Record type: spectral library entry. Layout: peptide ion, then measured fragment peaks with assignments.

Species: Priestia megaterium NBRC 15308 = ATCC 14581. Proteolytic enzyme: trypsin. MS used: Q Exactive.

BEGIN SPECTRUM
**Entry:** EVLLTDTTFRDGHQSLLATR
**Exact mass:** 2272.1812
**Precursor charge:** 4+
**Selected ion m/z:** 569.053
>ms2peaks
158.0922 (86)(y1-NH3) 167.0807 (28)
167.0934 (33)(internal GH-CO) 169.1331 (26)
170.0930 (49) 171.0763 (83)
173.0926 (32)(internal AT) 173.1284 (25)
175.1191 (306)(y1) 178.0607 (37)
183.1128 (466) 185.1645 (55)
187.1442 (116)(internal LT-CO) 189.0868 (87)(internal TD-CO)
195.0878 (109)(internal GH) 197.1283 (27)(internal LT-H2O)
198.0875 (22) 199.0722 (40)(internal TD-H2O)
199.1805 (308)(internal LL-CO) 201.1235 (597)(a2)
208.1084 (40) 211.1078 (99)(b2-H2O)
214.1181 (21) 215.1388 (111)(internal LT)
217.0814 (153)(internal TD) 221.1287 (42)(internal TF-CO)
227.1751 (80)(internal LL) 229.1185 (183)(b2)
243.1337 (25) 249.1236 (21)(internal TF)
259.1401 (73)(y2-NH3) 276.1660 (58)(y2)
296.1968 (35) 300.1188 (41)
312.1622 (37) 314.2068 (28)(a3)
324.1916 (103)(b3-H2O) 330.1775 (52)(y3-NH3)
347.2038 (246)(y3) 385.7287 (101)(y7-H2O 2+)
408.1929 (42) 422.2050 (26)
460.2872 (330)(y4) 483.2627 (21)(y9-NH3 2+)
495.2638 (26) 529.6098 (35)
529.7358 (31) 535.2889 (23)
560.8173 (32) 573.3710 (229)(y5)
580.2617 (27) 594.2919 (35)
601.6357 (34) 615.2762 (32)
620.8014 (34) 621.2971 (84)
627.3402 (35)(y11 2+) 636.8013 (30)
642.4073 (22) 660.4042 (676)(y6)
669.4058 (23) 679.3256 (21)
692.8652 (34) 695.3438 (39)
736.3255 (29) 742.8924 (51)(y13-NH3 2+)
743.3792 (25)(b13 2+) 770.4615 (37)(y7-H2O)
770.8984 (24) 771.4368 (146)(y7-NH3)
787.3805 (35) 788.4657 (362)(y7)
815.3840 (35) 837.3724 (89)
893.4342 (22) 894.4009 (37)
911.4431 (46) 915.4483 (57)
930.4074 (21) 950.4562 (29)
982.5441 (177)(y9) 1003.4594 (107)
1012.4483 (94) 1030.4656 (64)
1031.4490 (54) 1048.4824 (61)
1079.5604 (22)(y10-H2O) 1097.5636 (42)(y10)
1246.5398 (59) 1400.7378 (250)(y12)
1501.7926 (275)(y13) 1558.8077 (46)
1584.8173 (217)(y14-H2O) 1602.8333 (1000)(y14)
1700.8472 (117) 1717.8636 (464)(y15)
1774.8651 (48) 1800.8903 (45)(y16-H2O)
1801.9005 (96)(y16-NH3) 1818.9110 (506)(y16)
END SPECTRUM
Posterior probability: 0.99

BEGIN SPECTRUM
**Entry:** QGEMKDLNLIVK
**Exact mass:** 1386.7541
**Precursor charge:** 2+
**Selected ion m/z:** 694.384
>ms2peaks
101.0713 (53)(a1) 102.0554 (122)(E immonium)
120.0809 (50) 129.1024 (1000)(y1-H2O)
130.0498 (39) 130.0863 (426)(y1-NH3)
136.0756 (46) 140.0822 (47)
141.0661 (50) 143.1176 (116)
145.0610 (41) 147.1128 (517)(y1)
157.0973 (52) 157.1333 (138)
168.0766 (141)(b2-H2O) 169.0604 (85)(b2-NH3)
171.1127 (94) 175.1194 (47)
183.1129 (180) 185.1286 (45)
185.1643 (37) 186.0870 (38)(b2)
187.0715 (52) 199.0712 (36)
199.1073 (98) 200.1393 (62)
201.1236 (201) 209.0923 (38)
211.1077 (115) 213.1244 (58)
215.1393 (78) 226.0820 (59)
226.1189 (93) 228.1343 (159)
228.1698 (91)(y2-H2O) 229.1184 (143)
230.1495 (84) 240.1341 (109)
243.1333 (166) 244.0916 (64)
244.1295 (102) 246.1810 (300)(y2)
258.1448 (309) 261.1557 (235)
297.1201 (177)(b3-H2O) 298.1037 (148)(b3-NH3)
300.1548 (247) 312.1902 (57)
315.1303 (85)(b3) 324.1547 (57)
341.1819 (58) 341.2183 (88)(internal LNL)
343.1613 (166)(internal DLN) 353.1457 (60)
359.1918 (55) 369.1767 (153)
374.2401 (99) 387.1873 (132)
397.1712 (60) 413.2377 (49)
428.1598 (91)(b4-H2O) 441.2346 (51)
454.2294 (55) 456.2436 (138)(internal DLNL)
468.2458 (70) 471.2548 (84)(internal KDLN)
488.2832 (183) 496.2427 (53)
497.7367 (51) 506.7451 (45)(b9-NH3 2+)
511.1817 (61) 548.7950 (41)
567.3118 (58) 584.3383 (49)
617.3283 (88) 624.2925 (51)
654.2556 (39) 672.2641 (100)(b6-NH3)
698.3509 (46) 699.4727 (52)(y6)
715.3792 (70) 746.4161 (72)
773.4131 (220) 785.3503 (59)(b7-NH3)
814.4980 (91)(y7) 842.4012 (85)
861.4398 (110) 882.3677 (67)
884.4358 (75) 898.4103 (54)(b8-H2O)
899.3903 (149)(b8-NH3) 902.4581 (141)
966.4679 (104) 974.5099 (35)
983.4951 (151) 995.4420 (40)
1001.5153 (67) 1011.4888 (36)(b9-H2O)
1012.4751 (81)(b9-NH3) 1079.5557 (71)
END SPECTRUM
Posterior probability: 0.99